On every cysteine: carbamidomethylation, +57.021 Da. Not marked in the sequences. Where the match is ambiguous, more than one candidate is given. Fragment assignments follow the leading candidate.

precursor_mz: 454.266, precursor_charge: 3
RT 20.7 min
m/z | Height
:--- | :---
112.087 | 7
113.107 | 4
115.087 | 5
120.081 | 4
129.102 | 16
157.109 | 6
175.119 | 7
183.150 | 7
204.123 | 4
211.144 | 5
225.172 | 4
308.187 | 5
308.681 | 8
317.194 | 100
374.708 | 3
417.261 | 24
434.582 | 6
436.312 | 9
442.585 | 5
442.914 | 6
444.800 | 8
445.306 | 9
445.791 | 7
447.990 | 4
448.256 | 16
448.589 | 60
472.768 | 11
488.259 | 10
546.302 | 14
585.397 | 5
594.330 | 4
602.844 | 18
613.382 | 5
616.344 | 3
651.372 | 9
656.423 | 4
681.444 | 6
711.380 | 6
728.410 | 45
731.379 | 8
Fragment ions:
| m/z | ion |
|---|---|
| 175.119 | y(1)+ +R |
| 317.194 | y(5)++ |
| 374.708 | y(6)++ +D |
| 472.768 | y(8)++ +PV |
| 546.302 | y(9)++ +F |
| 602.844 | y(10)++ +I |
| 417.261 | b(3)+ +RIF |
| 613.382 | b(5)+ +PV |
| 728.410 | b(6)+ +D |
| 157.109 | y(1)-H2O+ |
| 488.259 | y(4)-NH3+ |
| 308.187 | y(5)-H2O++ |
| 308.681 | y(5)-NH3++ |
| 731.379 | y(6)-NH3+ |
| 594.330 | y(10)-NH3++ |
| 711.380 | b(6)-NH3+ |
| 448.589 | p-NH3+++ |
| 112.087 | R-NH3 immonium |
| 120.081 | F immonium |
Leading candidate: RIFPVDKSRSR (prob. 99%)
Modifications: none
Elemental formula: C59H101N21O16
Theoretical neutral mass: 1359.7735 Da
Share of listed intensity explained: 71%
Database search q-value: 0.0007
Organism: Homo sapiens
Order taken from the database: P4-V5, K7-S10

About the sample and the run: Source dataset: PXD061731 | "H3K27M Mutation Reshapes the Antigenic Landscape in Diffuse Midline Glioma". The biological source of the sample is Homo sapiens. Sample conditions: strain: BT245; material: cells; genotype: H3K27M knockout (mutant H3F3A allele disrupted); health: diffuse midline glioma, H3K27-altered; treatment: untreated; medium: tumour stem medium; extract: HLA class I immunoprecipitation (W6/32). Peptides analyzed as is, no protease digest. Instrument = Orbitrap Exploris 480; fragmentation = HCD.